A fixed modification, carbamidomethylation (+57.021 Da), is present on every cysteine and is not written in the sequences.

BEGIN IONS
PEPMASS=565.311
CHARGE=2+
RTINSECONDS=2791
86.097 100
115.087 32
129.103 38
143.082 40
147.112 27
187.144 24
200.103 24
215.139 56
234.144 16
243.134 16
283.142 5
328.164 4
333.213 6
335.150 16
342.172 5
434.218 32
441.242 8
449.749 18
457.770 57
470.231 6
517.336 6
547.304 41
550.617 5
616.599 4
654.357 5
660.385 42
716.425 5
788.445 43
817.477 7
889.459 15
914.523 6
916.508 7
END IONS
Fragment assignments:
ion	m/z
y2+ +CR	335.150
y3+ +V	434.218
y4+ +I	547.304
y5+ +I	660.385
y6+ +Q	788.445
y7+ +Q	916.508
b2+ +AA	143.082
b4+ +AQ	342.172
b5+ +Q	470.231
a2+	115.087
int AQ	200.103
int AQQ	328.164
immonium L/I	86.097
Top candidate: AAAQQIIVCR, firm
Modifications: only the fixed ones | Chemical formula: C47H84N16O14S | Calculated mass: 1128.6074 Da | Share of listed intensity explained: 55% | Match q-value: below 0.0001 | Source protein: peptidylprolyl isomerase (fkb-6, O45418) | Residues: 372-381 | Species: Caenorhabditis elegans

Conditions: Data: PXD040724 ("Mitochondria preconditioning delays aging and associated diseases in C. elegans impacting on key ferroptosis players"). Source species: Caenorhabditis elegans. The sample: material: whole worms; extract: tryptic digest of worm lysate. Cleaved with trypsin. Mass spectrometer used: Q Exactive.